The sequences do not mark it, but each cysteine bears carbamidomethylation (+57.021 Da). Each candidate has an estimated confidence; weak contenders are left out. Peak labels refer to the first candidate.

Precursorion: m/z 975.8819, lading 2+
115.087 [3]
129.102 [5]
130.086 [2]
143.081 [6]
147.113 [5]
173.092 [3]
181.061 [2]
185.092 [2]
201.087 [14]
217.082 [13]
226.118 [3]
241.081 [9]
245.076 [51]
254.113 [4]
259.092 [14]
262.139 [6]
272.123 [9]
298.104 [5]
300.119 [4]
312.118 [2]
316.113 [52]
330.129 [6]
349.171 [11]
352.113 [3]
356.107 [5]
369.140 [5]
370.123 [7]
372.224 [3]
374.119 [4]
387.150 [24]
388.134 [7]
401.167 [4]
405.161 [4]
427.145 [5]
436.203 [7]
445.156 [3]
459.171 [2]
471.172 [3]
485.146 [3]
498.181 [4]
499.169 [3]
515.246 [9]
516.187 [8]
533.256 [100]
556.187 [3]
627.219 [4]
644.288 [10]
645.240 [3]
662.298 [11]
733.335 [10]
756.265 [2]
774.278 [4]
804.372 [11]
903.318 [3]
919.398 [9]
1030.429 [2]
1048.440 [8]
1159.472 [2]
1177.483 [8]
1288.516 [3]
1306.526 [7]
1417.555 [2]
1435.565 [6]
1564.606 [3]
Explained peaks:
y5 533.256
b3 316.113
b2 245.076
b4 387.150
int. EE 259.092
int. EA 201.087
a2 217.082
y8 804.372
y3 349.171
y6 662.298
y6-H2O 644.288
y7 733.335
int. EE-H2O 241.081
y9 919.398
int. EAA 272.123
y5-H2O 515.246
y11 1177.483
y10 1048.440
y4 436.203
y12 1306.526
int. EEE-H2O 370.123
int. EEE 388.134
y2 262.139
int. AA 143.081
int. AEE 330.129
y13 1435.565
b3-H2O 298.104
y1 147.113
y1-H2O 129.102
int. EED-H2O 356.107
b4-H2O 369.140
int. EAAE 401.167
b5-H2O 498.181
b7 774.278
int. EAA-H2O 254.113
b6-H2O 627.219
int. EED 374.119
int. AA-CO 115.087
y14 1564.606
b8 903.318
int. EA-CO 173.092
y12-H2O 1288.516
int. EEDA 445.156
b6 645.240
y11-H2O 1159.472
y13-H2O 1417.555
int. PS 185.092
y1-NH3 130.086
b7-H2O 756.265
int. AEEE 459.171
int. AEE-H2O 312.118
y10-H2O 1030.429
Putative peptide: DEAAEEEEEDAAEPSSDK
How sure: 0.99
PTMs: none
Molecular formula: C76H115N19O41
Calculated mass: 1949.7498 Da
Precursor mass error: -0.3 ppm
Intensity explained: 92%
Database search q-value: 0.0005

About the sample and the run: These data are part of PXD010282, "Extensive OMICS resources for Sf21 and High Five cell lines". Organisms in this study: Spodoptera frugiperda and Trichoplusia ni. Proteolytic enzyme: trypsin. Multiply charged fragments may be listed at their singly charged m/z, since the data were charge-deconvoluted.